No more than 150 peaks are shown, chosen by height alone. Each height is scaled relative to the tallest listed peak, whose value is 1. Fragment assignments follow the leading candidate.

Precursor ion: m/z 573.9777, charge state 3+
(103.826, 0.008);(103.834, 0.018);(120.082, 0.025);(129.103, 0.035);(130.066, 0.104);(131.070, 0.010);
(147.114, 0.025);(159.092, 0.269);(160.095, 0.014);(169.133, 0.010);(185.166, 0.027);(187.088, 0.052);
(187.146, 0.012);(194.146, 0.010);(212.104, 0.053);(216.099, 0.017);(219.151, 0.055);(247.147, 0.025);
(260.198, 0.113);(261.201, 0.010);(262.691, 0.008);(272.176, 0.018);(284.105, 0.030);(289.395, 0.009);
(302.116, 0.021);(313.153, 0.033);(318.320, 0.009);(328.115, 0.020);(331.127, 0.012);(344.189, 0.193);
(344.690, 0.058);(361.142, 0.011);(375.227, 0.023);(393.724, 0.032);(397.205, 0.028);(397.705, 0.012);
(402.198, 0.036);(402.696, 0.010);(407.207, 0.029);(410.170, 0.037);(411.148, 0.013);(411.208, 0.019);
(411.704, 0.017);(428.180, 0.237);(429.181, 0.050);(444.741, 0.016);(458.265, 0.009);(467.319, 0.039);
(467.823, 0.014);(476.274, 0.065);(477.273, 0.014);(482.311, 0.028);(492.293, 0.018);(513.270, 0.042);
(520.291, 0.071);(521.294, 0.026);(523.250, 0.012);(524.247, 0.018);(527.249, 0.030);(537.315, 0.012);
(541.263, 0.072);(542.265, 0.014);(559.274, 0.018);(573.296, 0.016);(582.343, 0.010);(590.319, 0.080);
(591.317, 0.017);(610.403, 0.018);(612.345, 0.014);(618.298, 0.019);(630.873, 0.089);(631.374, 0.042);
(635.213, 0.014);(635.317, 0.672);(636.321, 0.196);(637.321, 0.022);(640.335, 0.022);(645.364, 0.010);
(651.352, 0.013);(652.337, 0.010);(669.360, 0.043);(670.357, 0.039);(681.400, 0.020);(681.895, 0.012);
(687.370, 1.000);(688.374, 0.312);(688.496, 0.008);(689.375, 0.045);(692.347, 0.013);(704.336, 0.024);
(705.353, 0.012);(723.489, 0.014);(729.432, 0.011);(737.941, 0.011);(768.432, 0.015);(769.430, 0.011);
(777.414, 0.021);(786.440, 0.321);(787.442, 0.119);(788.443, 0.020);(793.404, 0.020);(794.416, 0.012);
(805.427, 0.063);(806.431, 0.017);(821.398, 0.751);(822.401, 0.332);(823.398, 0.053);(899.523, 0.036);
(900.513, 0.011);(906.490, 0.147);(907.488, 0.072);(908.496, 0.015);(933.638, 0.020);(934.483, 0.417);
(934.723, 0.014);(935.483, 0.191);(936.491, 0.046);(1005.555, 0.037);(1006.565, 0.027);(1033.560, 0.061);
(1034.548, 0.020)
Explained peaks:
y(1) +K: 147.114
y(2) +L: 260.198
y(3) +D: 375.227
y(4) +T: 476.274
y(5) +N: 590.319
y(6) +P: 687.370
y(6)^2+: 344.189
y(7) +V: 786.440
y(7)^2+: 393.724
y(8) +I: 899.523
b(3) +RSY: 407.207
b(4) +I: 520.291
b(5) +D: 635.317
b(6) +W: 821.398
b(7) +I: 934.483
b(8) +V: 1033.560
y(1)-H2O: 129.103
y(4)-H2O: 458.265
y(6)-H2O: 669.360
y(7)-H2O: 768.432
b(5)-NH3: 618.298
b(6)-H2O^2+: 402.198
a(4): 492.293
a(6): 793.404
a(7): 906.490
a(8): 1005.555
int PN: 212.104
int NT: 216.099
int DW: 302.116
int PNT: 313.153
int NTD: 331.127
int PNTD: 428.180
int PNTDL: 541.263
W immonium: 159.092
W immonium M+1: 160.095
y(2) M+1: 261.201
y(6)^2+ M+1: 344.690
b(6)-H2O^2+ M+1: 402.696
int PNTD M+1: 429.181
y(4) M+1: 477.273
b(4) M+1: 521.294
int PNTDL M+1: 542.265
y(5) M+1: 591.317
b(5) M+1: 636.321
b(5) M+2: 637.321
y(6) M+1: 688.374
y(6) M+2: 689.375
y(7)-H2O M+1: 769.430
y(7) M+1: 787.442
y(7) M+2: 788.443
b(6) M+1: 822.401
b(6) M+2: 823.398
a(7) M+1: 907.488
a(7) M+2: 908.496
b(7) M+1: 935.483
b(7) M+2: 936.491
a(8) M+1: 1006.565
Assignment: RSYIDWIVPNTDLK
Confidence: secure, 99%
Modifications: none
Molecular formula: C79H122N20O23
Calculated mass: 1718.8992 Da
Precursor error: +7.0 ppm
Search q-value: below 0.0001
Order not shown by the fragments: R1-Y3

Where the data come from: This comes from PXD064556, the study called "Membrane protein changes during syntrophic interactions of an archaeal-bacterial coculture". Species listed for the study: Nitratidesulfovibrio vulgaris str. Hildenborough and Methanococcus maripaludis S2. Recorded for this sample: material: whole cells; medium: CCMA medium, anaerobic, 37 °C; time: stationary phase. The peptides come from proteins digested with trypsin. Instrument = Orbitrap Exploris 480; fragmentation = HCD.